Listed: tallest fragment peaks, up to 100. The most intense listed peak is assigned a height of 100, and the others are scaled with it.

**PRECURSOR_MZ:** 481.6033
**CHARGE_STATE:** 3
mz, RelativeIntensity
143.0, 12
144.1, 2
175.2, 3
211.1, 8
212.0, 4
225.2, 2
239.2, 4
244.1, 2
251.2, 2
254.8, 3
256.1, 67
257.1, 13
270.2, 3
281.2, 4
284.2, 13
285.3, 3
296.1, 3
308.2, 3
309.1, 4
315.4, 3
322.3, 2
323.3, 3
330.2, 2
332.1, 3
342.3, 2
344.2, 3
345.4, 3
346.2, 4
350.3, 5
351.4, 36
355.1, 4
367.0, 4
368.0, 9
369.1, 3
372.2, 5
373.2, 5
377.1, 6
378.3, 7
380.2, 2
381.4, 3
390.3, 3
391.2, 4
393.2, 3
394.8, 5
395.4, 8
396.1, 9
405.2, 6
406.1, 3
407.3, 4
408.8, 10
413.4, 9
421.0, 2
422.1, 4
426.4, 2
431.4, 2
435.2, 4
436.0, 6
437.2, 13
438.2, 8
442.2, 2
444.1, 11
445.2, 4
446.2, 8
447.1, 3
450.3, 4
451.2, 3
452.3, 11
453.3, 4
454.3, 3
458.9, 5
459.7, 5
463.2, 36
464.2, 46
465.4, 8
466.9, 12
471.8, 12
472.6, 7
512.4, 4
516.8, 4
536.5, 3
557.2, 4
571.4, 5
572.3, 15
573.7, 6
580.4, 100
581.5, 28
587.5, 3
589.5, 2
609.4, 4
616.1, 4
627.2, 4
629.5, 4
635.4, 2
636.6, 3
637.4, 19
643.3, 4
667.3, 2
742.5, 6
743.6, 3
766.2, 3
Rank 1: (+57.02)-LIEVDDERKLR
Est. probability: 0.80
Assignments: a1 or b2++ = 143.0, y1 = 175.2, a2 = 256.1, b2 = 284.2, y5++ = 351.4, y6++ = 408.8, b3 = 413.4, b4 = 512.4, y4 = 572.3, y9++ = 580.4, b6 = 742.5, b6 isotope = 743.6

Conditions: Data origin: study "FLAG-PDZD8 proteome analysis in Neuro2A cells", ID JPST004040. The sample analysed here came from Mus musculus. Sample details: strain: Neuro2A; material: cells; extract: anti-FLAG immunoprecipitate, SDS-PAGE gel. The proteins were cleaved with trypsin. Data were collected on LTQ Orbitrap. MS2 resolution: low (0.5 m/z tolerance).